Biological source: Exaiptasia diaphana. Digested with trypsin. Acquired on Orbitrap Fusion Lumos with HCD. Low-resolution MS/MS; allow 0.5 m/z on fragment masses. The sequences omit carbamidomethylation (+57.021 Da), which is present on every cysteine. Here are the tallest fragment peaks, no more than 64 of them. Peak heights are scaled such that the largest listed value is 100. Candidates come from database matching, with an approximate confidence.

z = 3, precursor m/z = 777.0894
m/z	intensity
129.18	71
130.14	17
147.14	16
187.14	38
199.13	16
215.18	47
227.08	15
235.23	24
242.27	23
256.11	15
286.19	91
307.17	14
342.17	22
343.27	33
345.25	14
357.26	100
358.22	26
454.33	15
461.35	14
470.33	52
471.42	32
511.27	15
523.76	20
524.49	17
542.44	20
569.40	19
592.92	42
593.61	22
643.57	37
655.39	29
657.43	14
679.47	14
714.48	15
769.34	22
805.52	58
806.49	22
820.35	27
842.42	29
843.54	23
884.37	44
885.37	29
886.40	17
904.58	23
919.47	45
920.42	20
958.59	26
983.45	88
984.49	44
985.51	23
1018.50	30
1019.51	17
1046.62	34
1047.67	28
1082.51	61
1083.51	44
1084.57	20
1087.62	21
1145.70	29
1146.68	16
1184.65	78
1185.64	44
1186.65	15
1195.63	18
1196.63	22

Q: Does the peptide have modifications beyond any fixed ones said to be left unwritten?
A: No, nothing to report.

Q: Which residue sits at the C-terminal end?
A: Lysine, i.e. K.

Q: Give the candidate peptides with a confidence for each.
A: LKPHLLTQDVPEDWDAKPVK 99%

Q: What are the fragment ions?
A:
y1-H2O: 129.18
y1: 147.14
b2: 242.27
y3: 343.27
y4-NH3: 454.33
b9²⁺: 523.76
y5: 542.44
y10²⁺: 592.92
y6: 657.43
y7: 843.54
y8: 958.59
b9: 1046.62
b9 M+1: 1047.67
y9: 1087.62
b10: 1145.70
b10 M+1: 1146.68
y10: 1184.65
y10 M+1: 1185.64